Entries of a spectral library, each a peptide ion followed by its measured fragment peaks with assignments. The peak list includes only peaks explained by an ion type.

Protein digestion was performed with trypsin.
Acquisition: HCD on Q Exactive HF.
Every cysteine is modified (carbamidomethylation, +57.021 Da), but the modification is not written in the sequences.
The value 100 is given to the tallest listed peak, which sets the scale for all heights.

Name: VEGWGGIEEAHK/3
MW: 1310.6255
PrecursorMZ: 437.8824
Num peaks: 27
102.055 32 Imm-E
110.071 35 Imm-H
129.102 41 y1-H2O
130.086 20 y1-NH3
143.118 17 internal GI-CO
147.113 27 y1
159.091 100 Imm-W
171.113 9 internal GI
201.123 89 a2
209.103 8 internal AH
216.113 40 internal GW-CO
229.118 29 b2
244.109 29 internal GW
266.160 10 y2-H2O
284.172 25 y2
298.145 8 y5-H2O++
355.210 15 y3
420.712 14 y8++
467.190 8 internal EEAH
484.252 21 y4
505.237 10 y9-NH3++
595.282 16 y5-H2O
613.294 35 y5
726.378 5 y6
783.397 22 y7
822.406 10 y8-H2O
840.418 81 y8
Estimated confidence: 99%

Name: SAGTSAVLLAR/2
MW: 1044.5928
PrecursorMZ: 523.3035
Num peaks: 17
131.081 100 a2
141.065 9 b2-H2O
158.093 5 y1-NH3
159.076 65 b2
175.119 39 y1
216.098 21 b3
246.156 5 y2
299.135 11 b4-H2O
359.238 10 y3
435.264 13 y9-H2O++
472.324 36 y4
571.392 38 y5
642.424 26 y6
729.458 61 y7
830.506 16 y8
869.519 9 y9-H2O
887.532 54 y9
Estimated confidence: 99%

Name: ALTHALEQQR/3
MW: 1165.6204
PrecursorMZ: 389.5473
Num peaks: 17
102.055 24 Imm-E
110.072 62 Imm-H
157.133 100 a2
158.092 8 y1-NH3
175.119 47 y1
185.128 16 b2
303.179 11 y2
310.150 15 internal THA
414.207 13 y3-NH3
423.234 8 b4
431.238 14 y3
441.233 37 y7++
491.759 23 y8++
560.276 22 y4
673.362 29 y5
727.376 8 y6-NH3
744.397 58 y6
Estimated confidence: 99%